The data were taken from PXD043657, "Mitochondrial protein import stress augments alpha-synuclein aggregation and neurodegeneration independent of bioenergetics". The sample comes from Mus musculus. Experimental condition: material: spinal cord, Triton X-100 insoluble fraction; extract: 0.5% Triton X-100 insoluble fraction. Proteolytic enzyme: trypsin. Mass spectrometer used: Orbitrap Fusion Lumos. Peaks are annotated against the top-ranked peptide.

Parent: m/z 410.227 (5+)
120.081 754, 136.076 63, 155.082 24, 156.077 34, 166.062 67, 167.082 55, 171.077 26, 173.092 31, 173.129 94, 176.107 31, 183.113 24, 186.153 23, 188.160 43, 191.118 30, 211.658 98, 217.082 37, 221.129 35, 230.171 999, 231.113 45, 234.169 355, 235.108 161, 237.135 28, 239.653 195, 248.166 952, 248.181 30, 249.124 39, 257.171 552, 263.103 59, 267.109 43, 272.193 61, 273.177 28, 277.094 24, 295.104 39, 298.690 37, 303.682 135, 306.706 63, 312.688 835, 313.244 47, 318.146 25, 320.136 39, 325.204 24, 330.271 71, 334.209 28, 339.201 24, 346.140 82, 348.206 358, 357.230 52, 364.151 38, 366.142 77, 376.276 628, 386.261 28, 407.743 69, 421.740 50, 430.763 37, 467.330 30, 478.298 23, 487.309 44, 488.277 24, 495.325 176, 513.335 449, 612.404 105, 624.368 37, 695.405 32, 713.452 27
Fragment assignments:
m/z 376.276: y1 +K[TMT6plex]
m/z 513.335: y2 +H
m/z 257.171: y2^2
m/z 612.404: y3 +V
m/z 306.706: y3^2
m/z 713.452: y4 +T
m/z 357.230: y4^2
m/z 430.763: y5^2 +F
m/z 488.277: y6^2 +D
m/z 495.325: b2 +K[TMT6plex]H
m/z 248.166: b2^2
m/z 624.368: b3 +E
m/z 312.688: b3^2
m/z 695.405: b4 +A
m/z 348.206: b4^2
m/z 421.740: b5^2 +F
m/z 478.298: b2-NH3
m/z 239.653: b2-NH3^2
m/z 303.682: b3-H2O^2
m/z 339.201: b4-H2O^2
m/z 330.271: a1
m/z 467.330: a2
m/z 217.082: int(TD)
m/z 221.129: int(FT-CO)
m/z 231.113: int(FT-H2O)
m/z 235.108: int(DF-CO)
m/z 237.135: int(VH)
m/z 249.124: int(FT)
m/z 263.103: int(DF)
m/z 267.109: int(HE)
m/z 346.140: int(TDF-H2O)
m/z 364.151: int(TDF)
m/z 120.081: immonium F
m/z 230.171: cleaved tag
Likeliest peptide: K[TMT6plex]HEAFETDFTVHK[TMT6plex] - 55% / [TMT6plex]-KHEAFETDFTVHK[TMT6plex] - 40%
These differ only in where the modification sits.
Protein's organism: Mus musculus